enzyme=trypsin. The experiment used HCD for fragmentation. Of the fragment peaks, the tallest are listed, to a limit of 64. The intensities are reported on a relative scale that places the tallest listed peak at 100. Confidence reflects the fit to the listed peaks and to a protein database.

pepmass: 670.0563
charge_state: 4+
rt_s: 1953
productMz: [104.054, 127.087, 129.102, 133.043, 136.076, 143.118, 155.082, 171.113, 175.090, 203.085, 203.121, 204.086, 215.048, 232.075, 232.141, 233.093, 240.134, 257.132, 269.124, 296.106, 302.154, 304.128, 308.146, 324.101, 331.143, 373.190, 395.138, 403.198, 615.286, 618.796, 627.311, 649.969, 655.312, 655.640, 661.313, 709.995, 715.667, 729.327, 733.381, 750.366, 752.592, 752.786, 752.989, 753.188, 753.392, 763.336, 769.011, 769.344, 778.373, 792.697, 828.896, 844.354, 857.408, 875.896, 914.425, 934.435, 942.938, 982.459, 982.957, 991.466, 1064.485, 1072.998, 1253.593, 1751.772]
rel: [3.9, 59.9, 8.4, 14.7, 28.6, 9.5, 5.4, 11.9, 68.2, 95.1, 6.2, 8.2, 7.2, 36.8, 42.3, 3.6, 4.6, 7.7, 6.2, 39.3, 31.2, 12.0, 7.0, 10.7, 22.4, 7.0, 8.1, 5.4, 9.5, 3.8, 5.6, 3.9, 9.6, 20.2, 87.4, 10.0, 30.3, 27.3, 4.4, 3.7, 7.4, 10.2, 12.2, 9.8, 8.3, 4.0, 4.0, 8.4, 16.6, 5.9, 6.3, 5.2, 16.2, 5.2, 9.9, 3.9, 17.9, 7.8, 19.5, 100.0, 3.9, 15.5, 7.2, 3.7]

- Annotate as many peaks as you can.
  232.141 -> y2 +GR; 615.286 -> y6; 308.146 -> y6++; 729.327 -> y7 +N; 844.354 -> y8 +D; 618.796 -> y11++ +RHV; 778.373 -> y14++ +GYV; 828.896 -> y15++ +T; 857.408 -> y16++ +G; 914.425 -> y17++ +N; 942.938 -> y18++ +G; 991.466 -> y19++ +P; 661.313 -> y19+++; 1072.998 -> y20++ +Y; 715.667 -> y20+++; 769.011 -> y21+++ +C(cam); 792.697 -> y22+++ +A; 203.085 -> b2 +AM; 302.154 -> b3 +V; 373.190 -> b4 +A; 934.435 -> y18-NH3++; 982.459 -> y19-H2O++; 982.957 -> y19-NH3++; 1064.485 -> y20-NH3++; 175.090 -> a2; 127.087 -> PG-CO internal; 143.118 -> VA-CO internal; 155.082 -> PG internal; 171.113 -> VA internal; 232.075 -> AC(cam) internal; 269.124 -> PGN internal; 296.106 -> C(cam)Y-CO internal; 324.101 -> C(cam)Y internal; 331.143 -> VAC(cam) internal; 395.138 -> AC(cam)Y internal; 104.054 -> Imm-M; 133.043 -> Imm-C(cam); 136.076 -> Imm-Y; 204.086 -> b2 13C; 769.344 -> y21+++ 13C

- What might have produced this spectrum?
  AMVAC(cam)YPGNGTGYVRHVDNPNGDGR
Confidence: almost certain

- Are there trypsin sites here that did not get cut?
  The peptide has 1, after R15.

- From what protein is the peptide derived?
  Egl nine homolog 1 (EGLN1, Q9GZT9), residues 298 to 322 (not unique: other genes encoding it, 1).

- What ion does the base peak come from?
  The peak at m/z 991.466 is assigned to y19++, which represents the last 19 residues (PGNGTGYVRHVDNPNGDGR), charge 2+.